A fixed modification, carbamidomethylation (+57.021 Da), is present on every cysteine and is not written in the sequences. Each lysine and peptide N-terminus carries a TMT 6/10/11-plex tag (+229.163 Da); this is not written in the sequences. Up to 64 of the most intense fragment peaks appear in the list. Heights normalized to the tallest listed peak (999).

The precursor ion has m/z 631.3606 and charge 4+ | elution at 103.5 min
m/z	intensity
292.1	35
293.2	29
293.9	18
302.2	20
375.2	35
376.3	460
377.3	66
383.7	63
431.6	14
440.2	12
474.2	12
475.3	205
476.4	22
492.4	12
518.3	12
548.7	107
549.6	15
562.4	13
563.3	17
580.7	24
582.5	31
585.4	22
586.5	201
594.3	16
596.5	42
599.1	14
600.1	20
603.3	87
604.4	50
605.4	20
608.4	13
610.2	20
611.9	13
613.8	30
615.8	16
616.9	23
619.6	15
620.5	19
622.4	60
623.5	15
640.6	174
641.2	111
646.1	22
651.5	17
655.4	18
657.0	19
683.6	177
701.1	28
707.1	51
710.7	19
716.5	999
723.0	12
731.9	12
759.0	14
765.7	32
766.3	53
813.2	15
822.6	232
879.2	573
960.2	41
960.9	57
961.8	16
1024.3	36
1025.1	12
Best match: STLAAVTEERDQLLYQVK - probable, 90%
Formula: C106[13C]8H190N26[15N]2O35
Theoretical neutral mass: 2521.4157 Da
Bond coverage: 6 of 17
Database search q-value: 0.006
Observed mass: 2521.413 Da
Order not shown by the fragments: S1-A4, A5-L13
Fragment annotation: y1 at 376.3; y2 at 475.3; y3 at 603.3; y4 at 766.3; y4++ at 383.7; y14+++ at 641.2; b13++ at 822.6; b14++ at 879.2; y1 M+1 at 377.3; y2 M+1 at 476.4

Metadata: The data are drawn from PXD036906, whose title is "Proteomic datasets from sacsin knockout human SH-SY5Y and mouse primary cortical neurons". Sampled organism(s): Mus musculus. Enzyme: trypsin. Fragmented using CID. Fragment masses are of low resolution, good to about 0.5 m/z.